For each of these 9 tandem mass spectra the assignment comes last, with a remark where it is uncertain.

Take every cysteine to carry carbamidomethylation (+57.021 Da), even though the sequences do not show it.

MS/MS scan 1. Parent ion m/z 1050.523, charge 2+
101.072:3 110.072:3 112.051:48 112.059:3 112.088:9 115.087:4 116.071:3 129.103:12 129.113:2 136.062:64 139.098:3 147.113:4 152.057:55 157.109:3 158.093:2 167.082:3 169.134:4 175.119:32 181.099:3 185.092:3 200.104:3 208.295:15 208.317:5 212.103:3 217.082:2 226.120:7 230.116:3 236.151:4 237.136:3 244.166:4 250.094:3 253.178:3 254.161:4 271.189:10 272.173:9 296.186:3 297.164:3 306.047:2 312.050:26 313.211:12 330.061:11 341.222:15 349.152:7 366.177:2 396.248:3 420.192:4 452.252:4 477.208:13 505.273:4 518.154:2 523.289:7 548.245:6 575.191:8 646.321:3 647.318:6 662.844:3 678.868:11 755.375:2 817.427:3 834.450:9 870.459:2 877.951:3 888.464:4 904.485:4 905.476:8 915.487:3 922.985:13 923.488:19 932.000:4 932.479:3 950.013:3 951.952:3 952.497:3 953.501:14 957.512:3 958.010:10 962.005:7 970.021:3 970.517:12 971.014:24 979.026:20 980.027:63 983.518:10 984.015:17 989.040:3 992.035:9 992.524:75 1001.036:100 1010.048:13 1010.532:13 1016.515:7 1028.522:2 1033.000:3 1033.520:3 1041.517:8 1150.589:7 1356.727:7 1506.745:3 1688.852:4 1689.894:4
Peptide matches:
  RRT[Phospho]VQVEYVAPNTTTQR at M+1 (0.90)
Formula: C85H144N29O31P
Fragment matches:
mz,ion
101.072,imm. Q
112.088,imm. R-NH3
129.113,a1+
157.109,y1-H2O+
158.093,y1-NH3+
175.119,y1+
296.186,b2-NH3+
313.211,b2+
396.248,b3-H3PO4+
505.273,y4+
548.245,b8-NH3++
817.427,y7+
870.459,y8-H2O+
888.464,y8+
922.985,y16-H3PO4++
923.488,y16-H3PO4++ M+1
1001.036,parent-H3PO4++
1041.517,parent-NH3++
1150.589,y10+
1506.745,y13+
1688.852,y15-H3PO4+

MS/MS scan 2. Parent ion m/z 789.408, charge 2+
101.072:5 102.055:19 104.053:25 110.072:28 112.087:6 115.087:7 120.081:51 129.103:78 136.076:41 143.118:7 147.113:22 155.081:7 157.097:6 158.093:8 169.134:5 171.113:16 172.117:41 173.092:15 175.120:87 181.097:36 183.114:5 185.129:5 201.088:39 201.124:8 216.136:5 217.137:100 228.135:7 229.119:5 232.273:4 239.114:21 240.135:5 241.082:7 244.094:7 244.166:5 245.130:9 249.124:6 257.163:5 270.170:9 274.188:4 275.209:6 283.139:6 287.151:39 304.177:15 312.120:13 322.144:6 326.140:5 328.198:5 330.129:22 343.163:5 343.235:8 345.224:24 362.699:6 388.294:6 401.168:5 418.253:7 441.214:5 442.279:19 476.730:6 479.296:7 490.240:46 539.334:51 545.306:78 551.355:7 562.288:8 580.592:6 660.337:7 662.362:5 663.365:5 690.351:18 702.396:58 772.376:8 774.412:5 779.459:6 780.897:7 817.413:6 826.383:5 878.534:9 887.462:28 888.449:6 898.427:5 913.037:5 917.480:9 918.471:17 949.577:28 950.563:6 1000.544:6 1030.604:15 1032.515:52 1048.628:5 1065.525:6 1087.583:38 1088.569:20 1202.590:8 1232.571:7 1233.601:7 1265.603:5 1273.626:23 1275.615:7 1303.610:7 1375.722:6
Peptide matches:
  FRADSIVQDAEAVR at M+1 (0.99)
Formula: C67H109N21O23
Fragment matches:
mz,ion
101.072,imm. Q
102.055,imm. E
112.087,imm. R-NH3
120.081,imm. F
158.093,y1-NH3+
175.120,y1+
257.163,y2-NH3+
274.188,y2+
287.151,b2-NH3+
304.177,b2+
328.198,y3-NH3+
343.163,int. VQD
345.224,y3+
490.240,b4+
545.306,y5+
660.337,y6+
662.362,a6+
663.365,a6+ M+1
690.351,b6+
887.462,y8+
917.480,b8+
1000.544,y9+
1032.515,b9+
1087.583,y10+
1202.590,y11+
1232.571,b11+
1273.626,y12+
1303.610,b12+

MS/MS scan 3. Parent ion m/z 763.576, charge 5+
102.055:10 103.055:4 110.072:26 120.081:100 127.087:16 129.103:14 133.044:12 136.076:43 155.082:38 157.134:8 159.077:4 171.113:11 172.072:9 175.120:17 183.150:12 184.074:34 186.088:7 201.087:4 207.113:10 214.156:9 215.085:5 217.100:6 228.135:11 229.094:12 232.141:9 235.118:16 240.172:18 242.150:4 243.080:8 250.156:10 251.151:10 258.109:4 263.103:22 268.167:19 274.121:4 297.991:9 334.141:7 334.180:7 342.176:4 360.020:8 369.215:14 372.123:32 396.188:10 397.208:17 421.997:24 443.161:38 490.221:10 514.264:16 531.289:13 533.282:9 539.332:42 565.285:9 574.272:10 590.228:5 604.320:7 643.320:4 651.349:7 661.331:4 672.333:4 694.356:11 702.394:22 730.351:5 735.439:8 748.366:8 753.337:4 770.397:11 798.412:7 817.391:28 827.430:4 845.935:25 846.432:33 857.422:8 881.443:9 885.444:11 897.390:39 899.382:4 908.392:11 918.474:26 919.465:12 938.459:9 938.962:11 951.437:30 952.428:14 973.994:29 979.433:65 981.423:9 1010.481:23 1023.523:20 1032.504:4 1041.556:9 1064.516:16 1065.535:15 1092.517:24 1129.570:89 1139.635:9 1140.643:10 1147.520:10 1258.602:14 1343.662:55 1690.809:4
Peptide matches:
  ERLDFSCAIFDANGGLVANAPHLPVHLGSMSTCVR at M+2 (0.55)
  ERLDFSCAIFDAN[Deamidated]GGLVANAPHLPVHLGSMSTCVR at M+1 (0.45)
Either deamidation, or the instrument picked a heavier isotope.
Fragment matches (best match):
mz,ion
102.055,a1+
110.072,imm. H
120.081,imm. F
133.044,imm. C(cam)
175.120,y1+
228.135,int. GGL
229.094,int. NGG
334.141,int. FDA
342.176,int. NGGL
490.221,b8++
514.264,b4+
574.272,y10++
643.320,b5-H2O+
661.331,b5+
672.333,y12++
730.351,b6-H2O+
748.366,b6+
753.337,y6+
845.935,y15++
846.432,y15++ M+1
881.443,y16++
897.390,y8+
908.392,b7+
938.459,y17++
938.962,y17++ M+1
951.437,a8+
973.994,y18++
979.433,b8+
1010.481,y9+
1023.523,y19++
1064.516,a9+
1092.517,b9+
1147.520,y10+
1343.662,y12+

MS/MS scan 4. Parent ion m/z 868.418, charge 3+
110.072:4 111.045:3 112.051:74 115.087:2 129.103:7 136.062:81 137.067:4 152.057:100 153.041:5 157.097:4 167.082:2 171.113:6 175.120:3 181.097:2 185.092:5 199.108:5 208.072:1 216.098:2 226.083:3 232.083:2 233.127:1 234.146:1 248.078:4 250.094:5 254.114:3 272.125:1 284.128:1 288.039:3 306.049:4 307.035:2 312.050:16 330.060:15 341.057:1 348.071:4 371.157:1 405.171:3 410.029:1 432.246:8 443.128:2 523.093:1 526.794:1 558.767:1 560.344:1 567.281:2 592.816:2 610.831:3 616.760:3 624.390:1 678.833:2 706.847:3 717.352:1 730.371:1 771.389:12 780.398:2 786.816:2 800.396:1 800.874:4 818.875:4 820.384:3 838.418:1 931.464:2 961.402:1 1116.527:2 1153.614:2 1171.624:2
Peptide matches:
  KLITHTSTSTTPTPSSSSSST[Phospho]PTSK at M+2 (0.30)
  KLITHTSTSTTPTPSSSSSS[Phospho]TPTSK at M+2 (0.15)
  KLITHTSTSTTPTPSSSSS[Phospho]STPTSK at M+2 (0.10)
  KLITHTSTSTTPTPSSSS[Phospho]SSTPTSK at M+2 (0.10)
The doubt is over which residue is modified.
Fragment matches (best match):
mz,ion
110.072,imm. H
129.103,y1-H2O+
234.146,y2+
432.246,y4+
526.794,b10-H2O++
616.760,y12++
717.352,y15-H3PO4++
961.402,y9+
1153.614,b11-H2O+
1171.624,b11+

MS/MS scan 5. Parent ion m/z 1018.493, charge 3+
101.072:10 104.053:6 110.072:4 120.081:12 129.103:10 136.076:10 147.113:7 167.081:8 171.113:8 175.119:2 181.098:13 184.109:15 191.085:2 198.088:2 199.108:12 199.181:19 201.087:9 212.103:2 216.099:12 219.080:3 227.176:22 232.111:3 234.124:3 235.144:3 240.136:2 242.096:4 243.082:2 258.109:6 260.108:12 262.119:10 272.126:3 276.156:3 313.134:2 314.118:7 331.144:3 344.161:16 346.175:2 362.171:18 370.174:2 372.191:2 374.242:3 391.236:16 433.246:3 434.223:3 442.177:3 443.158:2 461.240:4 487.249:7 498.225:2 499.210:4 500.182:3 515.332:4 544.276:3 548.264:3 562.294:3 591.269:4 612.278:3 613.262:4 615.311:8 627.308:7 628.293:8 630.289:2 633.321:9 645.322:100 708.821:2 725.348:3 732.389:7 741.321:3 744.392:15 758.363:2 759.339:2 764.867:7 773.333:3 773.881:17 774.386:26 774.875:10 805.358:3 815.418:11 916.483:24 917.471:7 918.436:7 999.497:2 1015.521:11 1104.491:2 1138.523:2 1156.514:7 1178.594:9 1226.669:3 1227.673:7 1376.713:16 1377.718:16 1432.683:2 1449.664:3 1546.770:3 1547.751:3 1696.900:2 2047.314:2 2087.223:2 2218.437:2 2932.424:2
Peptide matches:
  QMAEGLEKDGASMSQIPTYVTAVPNGTEK at M+1 (0.95)
Formula: C129H210N34O47S2
Fragment matches:
mz,ion
101.072,a1+
104.053,imm. M
129.103,y1-H2O+
136.076,imm. Y
147.113,y1+
198.088,int. GAS-H2O
216.099,int. GAS
232.111,a2+
242.096,b2-H2O+
243.082,b2-NH3+
258.109,int. AEG
260.108,b2+
276.156,y2+
313.134,b3-H2O+
314.118,b3-NH3+
331.144,b3+
344.161,int. PTY-H2O
362.171,int. PTY
370.174,int. PNGT
372.191,int. KDGA
434.223,y4+
442.177,b4-H2O+
443.158,b4-NH3+
461.240,int. PTYV
500.182,b5-NH3+
548.264,y5+
612.278,b6-H2O+
613.262,b6-NH3+
627.308,y6-H2O+
628.293,y6-NH3+
630.289,b6+
633.321,int. PTYVTA
645.322,y6+
741.321,b7-H2O+
744.392,y7+
759.339,b7+
773.333,b15-H2O++
815.418,y8+
916.483,y9+
1178.594,y11+
1376.713,y13+
1377.718,y13+ M+1

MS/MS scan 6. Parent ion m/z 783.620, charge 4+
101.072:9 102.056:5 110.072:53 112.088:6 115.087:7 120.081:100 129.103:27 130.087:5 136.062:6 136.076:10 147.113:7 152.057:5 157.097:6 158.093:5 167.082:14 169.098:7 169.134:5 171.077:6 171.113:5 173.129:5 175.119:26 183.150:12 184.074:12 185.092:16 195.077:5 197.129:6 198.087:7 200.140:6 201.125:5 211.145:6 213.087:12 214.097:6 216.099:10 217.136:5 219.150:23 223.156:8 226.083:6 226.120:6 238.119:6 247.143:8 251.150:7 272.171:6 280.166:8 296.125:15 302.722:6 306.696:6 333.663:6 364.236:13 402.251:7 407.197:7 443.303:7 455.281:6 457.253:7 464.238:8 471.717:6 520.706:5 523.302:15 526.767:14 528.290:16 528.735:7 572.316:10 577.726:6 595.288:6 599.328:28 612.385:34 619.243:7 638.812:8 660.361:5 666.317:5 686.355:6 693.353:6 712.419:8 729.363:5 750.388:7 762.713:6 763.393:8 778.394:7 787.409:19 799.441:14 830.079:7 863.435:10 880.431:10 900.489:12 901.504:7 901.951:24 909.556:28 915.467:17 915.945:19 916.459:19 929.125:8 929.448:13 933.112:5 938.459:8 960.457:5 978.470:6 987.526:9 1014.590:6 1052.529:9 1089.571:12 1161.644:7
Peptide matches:
  VFSQTNS[Phospho]PLRPASASTESHHQTNPASAAR at M+2 (0.60)
  VFS[Phospho]QTNSPLRPASASTESHHQTNPASAAR at M+2 (0.15)
  VFSQT[Phospho]NSPLRPASASTESHHQTNPASAAR at M+2 (0.10)
The doubt is over which residue is modified.
Fragment matches (best match):
mz,ion
101.072,imm. Q
102.056,imm. E
110.072,imm. H
112.088,imm. R-NH3
120.081,imm. F
158.093,y1-NH3+
175.119,y1+
219.150,a2+
247.143,b2+
457.253,y5-H2O+
526.767,y10++
572.316,y6+
595.288,y11++
638.812,y12++
686.355,y7+
762.713,y22+++
763.393,b15-H3PO4++
787.409,y8+
915.467,y9+
960.457,y19++
1052.529,y10+

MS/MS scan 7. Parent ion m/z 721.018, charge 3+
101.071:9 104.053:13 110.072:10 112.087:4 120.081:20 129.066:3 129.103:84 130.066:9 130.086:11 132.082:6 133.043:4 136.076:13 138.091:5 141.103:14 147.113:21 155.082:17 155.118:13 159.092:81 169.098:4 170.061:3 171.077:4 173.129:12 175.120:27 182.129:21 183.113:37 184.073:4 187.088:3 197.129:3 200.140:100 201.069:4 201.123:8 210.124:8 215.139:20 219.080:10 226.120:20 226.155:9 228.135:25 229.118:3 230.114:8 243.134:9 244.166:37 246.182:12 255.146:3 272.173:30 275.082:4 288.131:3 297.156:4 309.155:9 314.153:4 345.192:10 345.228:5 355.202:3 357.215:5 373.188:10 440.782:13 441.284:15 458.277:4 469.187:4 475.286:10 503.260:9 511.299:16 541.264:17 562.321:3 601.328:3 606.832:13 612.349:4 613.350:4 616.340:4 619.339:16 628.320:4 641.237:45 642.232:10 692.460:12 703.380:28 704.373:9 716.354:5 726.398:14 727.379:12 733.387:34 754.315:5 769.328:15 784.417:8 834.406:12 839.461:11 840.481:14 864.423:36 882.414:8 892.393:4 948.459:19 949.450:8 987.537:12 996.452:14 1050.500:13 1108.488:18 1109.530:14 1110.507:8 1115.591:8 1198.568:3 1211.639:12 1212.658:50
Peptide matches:
  NIKPPNCGDLWMNGSTQVK at M+2 (0.95)
Formula: C92H147N27O29S2
Fragment matches:
mz,ion
101.071,imm. Q
104.053,imm. M
129.103,y1-H2O+
130.086,y1-NH3+
133.043,imm. C(cam)
147.113,y1+
159.092,imm. W
200.140,a2+
210.124,b2-H2O+
228.135,b2+
246.182,y2+
309.155,int. PPN
357.215,y3-NH3+
469.187,int. PPNC
475.286,y4+
562.321,y5+
601.328,y6-H2O+
619.339,y6+
641.237,int. PPNCGD
716.354,y7-NH3+
733.387,y7+
864.423,y8+
996.452,b9+
1050.500,y9+
1109.530,b10+

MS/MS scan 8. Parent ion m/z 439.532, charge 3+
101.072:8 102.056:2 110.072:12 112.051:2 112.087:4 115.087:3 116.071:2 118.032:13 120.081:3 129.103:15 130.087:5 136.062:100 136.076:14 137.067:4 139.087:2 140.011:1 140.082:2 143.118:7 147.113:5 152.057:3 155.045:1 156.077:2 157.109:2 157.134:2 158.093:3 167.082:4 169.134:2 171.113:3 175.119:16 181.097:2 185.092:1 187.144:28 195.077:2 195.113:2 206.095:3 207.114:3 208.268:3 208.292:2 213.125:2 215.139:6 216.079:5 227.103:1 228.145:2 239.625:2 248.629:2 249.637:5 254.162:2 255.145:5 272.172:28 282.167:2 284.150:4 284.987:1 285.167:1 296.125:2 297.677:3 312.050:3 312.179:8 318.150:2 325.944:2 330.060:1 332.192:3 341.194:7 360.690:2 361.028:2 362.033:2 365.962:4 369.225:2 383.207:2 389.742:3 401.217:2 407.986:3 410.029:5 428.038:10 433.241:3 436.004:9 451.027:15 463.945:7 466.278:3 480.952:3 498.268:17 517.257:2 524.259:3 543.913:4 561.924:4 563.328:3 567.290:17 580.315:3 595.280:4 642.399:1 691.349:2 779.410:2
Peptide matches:
  MDFDM[Oxidation]PPPPPR at M+1 (0.40)
  M[Oxidation]DFDMPPPPPR at M+1 (0.15)
The doubt is over which residue is modified.
Fragment matches (best match):
mz,ion
112.087,imm. R-NH3
120.081,imm. F
157.109,y1-H2O+
158.093,y1-NH3+
175.119,y1+
254.162,y2-H2O+
255.145,y2-NH3+
272.172,y2+
282.167,y5++
369.225,y3+
466.278,y4+
563.328,y5+

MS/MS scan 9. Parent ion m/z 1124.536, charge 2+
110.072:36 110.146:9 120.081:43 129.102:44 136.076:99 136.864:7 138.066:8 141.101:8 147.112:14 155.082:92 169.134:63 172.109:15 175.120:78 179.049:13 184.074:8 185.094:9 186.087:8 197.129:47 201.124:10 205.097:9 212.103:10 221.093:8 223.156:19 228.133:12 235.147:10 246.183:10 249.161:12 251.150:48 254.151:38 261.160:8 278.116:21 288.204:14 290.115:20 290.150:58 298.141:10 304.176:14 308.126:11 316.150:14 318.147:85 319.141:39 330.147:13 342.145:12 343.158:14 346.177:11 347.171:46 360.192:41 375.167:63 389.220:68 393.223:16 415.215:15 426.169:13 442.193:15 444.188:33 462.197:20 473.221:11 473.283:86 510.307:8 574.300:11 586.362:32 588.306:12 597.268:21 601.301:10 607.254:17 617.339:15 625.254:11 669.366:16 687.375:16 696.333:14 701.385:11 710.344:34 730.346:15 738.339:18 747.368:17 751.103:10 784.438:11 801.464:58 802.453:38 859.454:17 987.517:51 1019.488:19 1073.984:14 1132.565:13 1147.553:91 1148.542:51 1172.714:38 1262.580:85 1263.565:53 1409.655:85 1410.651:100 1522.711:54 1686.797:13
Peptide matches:
  VPGYGSYLFDCGENTLGQLR at M+2 (0.99)
Formula: C99H148N26O32S
Fragment matches:
mz,ion
120.081,imm. F
136.076,imm. Y
169.134,a2+
175.120,y1+
197.129,b2+
254.151,b3+
278.116,int. GYG
288.204,y2+
290.115,int. YGS-H2O
308.126,int. YGS
318.147,int. PGY
375.167,int. PGYG
462.197,int. PGYGS
473.283,y4+
586.362,y5+
696.333,y12-H2O++
784.438,y7-NH3+
801.464,y7+
987.517,y9+
1073.984,y19++
1147.553,y10+
1262.580,y11+
1409.655,y12+
1410.651,y12+ M+1
1522.711,y13+

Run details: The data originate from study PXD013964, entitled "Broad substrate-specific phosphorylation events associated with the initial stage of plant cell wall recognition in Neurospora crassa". organism=Neurospora crassa. Protease: trypsin. Spectra from Q Exactive.